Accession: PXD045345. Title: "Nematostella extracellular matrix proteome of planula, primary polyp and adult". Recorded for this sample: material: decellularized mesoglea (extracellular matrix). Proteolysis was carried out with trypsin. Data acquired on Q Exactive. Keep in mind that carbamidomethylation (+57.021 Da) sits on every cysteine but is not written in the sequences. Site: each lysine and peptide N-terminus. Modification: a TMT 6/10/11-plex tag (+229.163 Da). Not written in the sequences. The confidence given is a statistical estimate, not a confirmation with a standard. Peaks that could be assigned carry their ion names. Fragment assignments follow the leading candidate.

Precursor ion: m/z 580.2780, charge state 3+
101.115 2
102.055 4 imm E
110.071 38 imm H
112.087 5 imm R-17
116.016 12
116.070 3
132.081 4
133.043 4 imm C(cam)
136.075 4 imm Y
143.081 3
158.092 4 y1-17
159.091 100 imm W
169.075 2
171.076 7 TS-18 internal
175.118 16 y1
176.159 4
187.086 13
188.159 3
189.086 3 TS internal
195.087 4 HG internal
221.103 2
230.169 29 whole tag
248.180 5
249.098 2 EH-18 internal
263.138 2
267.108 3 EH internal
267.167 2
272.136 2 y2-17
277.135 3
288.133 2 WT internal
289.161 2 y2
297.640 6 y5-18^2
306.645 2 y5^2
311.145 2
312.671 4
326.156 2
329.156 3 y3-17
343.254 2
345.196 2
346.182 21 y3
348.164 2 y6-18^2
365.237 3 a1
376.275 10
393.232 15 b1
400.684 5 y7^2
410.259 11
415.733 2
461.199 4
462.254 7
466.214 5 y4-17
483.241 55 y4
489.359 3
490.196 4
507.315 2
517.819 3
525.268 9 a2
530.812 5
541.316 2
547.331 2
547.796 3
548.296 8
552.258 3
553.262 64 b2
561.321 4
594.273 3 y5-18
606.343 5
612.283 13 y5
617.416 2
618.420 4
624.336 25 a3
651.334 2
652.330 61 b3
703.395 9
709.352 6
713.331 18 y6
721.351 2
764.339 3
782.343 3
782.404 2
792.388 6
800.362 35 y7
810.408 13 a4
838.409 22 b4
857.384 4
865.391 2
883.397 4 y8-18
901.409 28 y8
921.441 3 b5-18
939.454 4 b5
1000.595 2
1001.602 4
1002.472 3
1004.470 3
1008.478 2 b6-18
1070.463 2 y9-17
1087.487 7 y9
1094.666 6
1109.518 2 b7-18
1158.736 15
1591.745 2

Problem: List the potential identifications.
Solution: YCVWTSTEHGNR
Reliability: 0.99

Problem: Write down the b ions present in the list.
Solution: b1, b2, b3, b4 and b5.

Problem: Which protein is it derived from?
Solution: YTH domain-containing protein (NEMVEDRAFT_v1g108512, A7S845), residues 24 to 35.

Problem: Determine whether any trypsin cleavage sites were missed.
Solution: No missed cleavages.